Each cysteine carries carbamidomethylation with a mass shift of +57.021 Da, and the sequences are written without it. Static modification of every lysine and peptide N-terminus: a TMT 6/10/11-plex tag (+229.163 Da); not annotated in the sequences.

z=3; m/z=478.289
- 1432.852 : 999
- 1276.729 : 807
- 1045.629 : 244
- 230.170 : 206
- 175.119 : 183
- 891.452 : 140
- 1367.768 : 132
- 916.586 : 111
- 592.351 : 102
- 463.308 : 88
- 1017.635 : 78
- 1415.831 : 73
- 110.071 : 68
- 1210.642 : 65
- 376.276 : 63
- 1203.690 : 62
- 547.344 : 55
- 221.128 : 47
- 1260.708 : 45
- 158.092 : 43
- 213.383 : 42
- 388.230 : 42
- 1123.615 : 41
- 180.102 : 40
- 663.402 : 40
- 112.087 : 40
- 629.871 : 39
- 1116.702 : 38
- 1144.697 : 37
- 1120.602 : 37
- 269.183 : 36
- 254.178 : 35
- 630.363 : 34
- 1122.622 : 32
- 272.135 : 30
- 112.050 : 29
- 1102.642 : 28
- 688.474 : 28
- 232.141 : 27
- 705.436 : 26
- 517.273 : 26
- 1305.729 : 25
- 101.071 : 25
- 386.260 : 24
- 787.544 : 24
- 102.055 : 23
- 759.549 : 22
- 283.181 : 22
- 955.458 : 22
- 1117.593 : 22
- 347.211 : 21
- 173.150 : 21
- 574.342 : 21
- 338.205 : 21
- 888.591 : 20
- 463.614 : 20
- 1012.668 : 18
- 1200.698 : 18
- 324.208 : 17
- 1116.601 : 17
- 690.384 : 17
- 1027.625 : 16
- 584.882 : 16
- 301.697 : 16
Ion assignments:
ion	m/z
y_1	175.12
y_3	388.23
y_4	517.27
y_7	1102.64
b_2	688.47
b_3	787.54
b_4	916.59
b_5	1045.63
b_6	1144.70
b_7++	629.87
y_1-NH3	158.09
y_2-NH3	272.14
b_5-H2O	1027.63
a_3	759.55
a_4	888.59
a_5	1017.64
a_6	1116.70
precursor	1432.85
immonium E	102.06
immonium R-NH3	112.09
cleaved tag	230.17
Potential peptides:
1. TKVEEVNR [0.99]
Modifications: only the fixed ones
Formula: C56[13C]8H111N15[15N]2O19
Theoretical neutral mass: 1431.8451 Da
Bonds covered: 7 of 7
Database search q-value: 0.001
Protein match: FYVE and coiled-coil domain-containing protein 1 (FYCO1, Q9BQS8)
Residues: 415-422
Species: Homo sapiens

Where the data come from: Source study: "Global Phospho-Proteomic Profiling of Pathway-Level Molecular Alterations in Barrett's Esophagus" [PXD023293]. The sample was sourced from Homo sapiens. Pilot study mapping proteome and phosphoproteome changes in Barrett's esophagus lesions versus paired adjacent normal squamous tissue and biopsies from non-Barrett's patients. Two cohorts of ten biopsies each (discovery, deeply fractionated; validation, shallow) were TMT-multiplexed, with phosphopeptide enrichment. The digest was prepared with trypsin. Spectra from Q Exactive HF-X. The software merged each recognised isotope cluster into one peak at charge 1.